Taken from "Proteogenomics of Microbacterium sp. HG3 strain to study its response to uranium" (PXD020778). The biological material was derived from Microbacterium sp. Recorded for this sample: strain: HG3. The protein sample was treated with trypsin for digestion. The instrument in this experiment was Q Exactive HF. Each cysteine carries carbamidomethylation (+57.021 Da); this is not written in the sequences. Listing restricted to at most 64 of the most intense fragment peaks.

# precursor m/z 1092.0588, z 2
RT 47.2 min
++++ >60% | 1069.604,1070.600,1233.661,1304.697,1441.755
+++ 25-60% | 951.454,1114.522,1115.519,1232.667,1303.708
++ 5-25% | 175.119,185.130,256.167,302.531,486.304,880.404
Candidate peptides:
  ALAEATDAHAYPQTVGTPTLR (fairly high)
Theoretical neutral mass: 2182.1018 Da; Precursor neutral mass: 2182.103 Da; Residues the ladder does not order: A1-L2, E4-H9, P12-T17, P18-L20
Matched peaks: 175.119 [y(1)], 486.304 [y(4)], 1069.604 [y(10)], 1232.667 [y(11)], 1303.708 [y(12)], 185.130 [b(2)], 256.167 [b(3)], 951.454 [b(10)], 1114.522 [b(11)], 1070.600 [y(10) iso1], 1233.661 [y(11) iso1]